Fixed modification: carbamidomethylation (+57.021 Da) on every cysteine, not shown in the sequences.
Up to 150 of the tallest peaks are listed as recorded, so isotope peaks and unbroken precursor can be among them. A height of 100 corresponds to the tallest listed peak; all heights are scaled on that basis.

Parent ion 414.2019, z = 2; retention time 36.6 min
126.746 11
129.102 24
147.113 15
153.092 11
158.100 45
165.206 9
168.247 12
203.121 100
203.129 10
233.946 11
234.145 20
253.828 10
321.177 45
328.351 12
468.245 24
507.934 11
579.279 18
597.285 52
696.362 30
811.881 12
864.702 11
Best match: MVEFSSK (confidence 99%)
Bonds covered: 6 of 6; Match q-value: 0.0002; Protein: non-specific serine/threonine protein kinase (LOC113498229, A0A7E5W023); Location: 1546-1552; Protein's organism: Trichoplusia ni; Neutral mass: 826.389 Da; Order not shown by the fragments: none
Ion assignments: 147.113 (y1); 234.145 (y2); 321.177 (y3); 468.245 (y4); 597.285 (y5); 696.362 (y6); 129.102 (y1-H2O); 579.279 (y5-H2O); 203.121 (a2)

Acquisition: The material is from Trichoplusia ni. The sample: strain: High Five cells; material: purified recombinant human UBR4/KCMF1/CALM1 complex with copurified insect proteins; extract: HisTrap affinity and size-exclusion purification. The proteins underwent trypsin digestion. Tandem mass spectra were obtained on Orbitrap Exploris 480 by means of HCD fragmentation.